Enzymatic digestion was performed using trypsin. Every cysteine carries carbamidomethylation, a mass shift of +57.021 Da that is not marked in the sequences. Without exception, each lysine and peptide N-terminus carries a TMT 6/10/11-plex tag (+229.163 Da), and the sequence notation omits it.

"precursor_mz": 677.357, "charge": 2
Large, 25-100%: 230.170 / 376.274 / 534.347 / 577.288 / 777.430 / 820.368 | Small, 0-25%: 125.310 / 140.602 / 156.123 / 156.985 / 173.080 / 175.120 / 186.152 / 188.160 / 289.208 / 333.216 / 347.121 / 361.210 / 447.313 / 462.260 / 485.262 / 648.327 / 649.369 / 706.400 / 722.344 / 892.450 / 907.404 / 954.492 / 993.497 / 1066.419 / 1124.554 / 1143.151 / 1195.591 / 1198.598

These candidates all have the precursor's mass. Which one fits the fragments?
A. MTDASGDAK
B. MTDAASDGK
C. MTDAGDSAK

MTDAGDSAK, listed as C.

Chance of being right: 0.99
Peak identities: 230.17 -> cleaved tag, 333.22 -> a1, 361.21 -> b1, 376.27 -> y1, 447.31 -> y2, 462.26 -> b2, 534.35 -> y3, 577.29 -> b3, 648.33 -> b4, 649.37 -> y4, 706.40 -> y5, 777.43 -> y6, 820.37 -> b6, 892.45 -> y7, 907.40 -> b7, 993.50 -> y8